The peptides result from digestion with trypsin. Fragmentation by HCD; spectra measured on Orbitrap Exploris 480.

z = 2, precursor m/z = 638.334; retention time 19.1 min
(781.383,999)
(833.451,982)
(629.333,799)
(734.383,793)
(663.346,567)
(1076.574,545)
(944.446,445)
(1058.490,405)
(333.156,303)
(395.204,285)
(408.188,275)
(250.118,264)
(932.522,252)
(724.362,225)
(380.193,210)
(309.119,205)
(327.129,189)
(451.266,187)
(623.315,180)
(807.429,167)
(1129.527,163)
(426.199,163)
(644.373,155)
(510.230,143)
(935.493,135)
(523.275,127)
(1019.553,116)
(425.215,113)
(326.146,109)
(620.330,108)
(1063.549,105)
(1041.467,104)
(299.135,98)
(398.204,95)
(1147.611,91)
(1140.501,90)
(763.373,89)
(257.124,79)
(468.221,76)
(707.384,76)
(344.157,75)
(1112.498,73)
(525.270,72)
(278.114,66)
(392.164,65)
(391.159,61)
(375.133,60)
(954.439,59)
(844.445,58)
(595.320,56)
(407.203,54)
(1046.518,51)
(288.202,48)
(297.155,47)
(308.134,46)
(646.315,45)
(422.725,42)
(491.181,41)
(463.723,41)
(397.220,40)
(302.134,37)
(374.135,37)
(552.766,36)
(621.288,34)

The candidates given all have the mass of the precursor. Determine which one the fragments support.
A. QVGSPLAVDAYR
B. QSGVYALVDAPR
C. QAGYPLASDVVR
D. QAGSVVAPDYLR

Choice D (QAGSVVAPDYLR). Series b and y, matched ions: 3 for A, 1 for B, 4 for C and 11 for D.

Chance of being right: 0.90
Peak annotations:
m/z 257.12: b3
m/z 288.20: y2
m/z 326.15: b4-H2O
m/z 327.13: b4-NH3
m/z 344.16: b4
m/z 425.22: b5-H2O
m/z 426.20: b5-NH3
m/z 451.27: y3
m/z 525.27: b6-NH3
m/z 595.32: b7-H2O
m/z 629.33: parent-H2O^2+
m/z 646.32: y5-NH3
m/z 663.35: y5
m/z 734.38: y6
m/z 833.45: y7
m/z 932.52: y8
m/z 1019.55: y9
m/z 1076.57: y10
m/z 1147.61: y11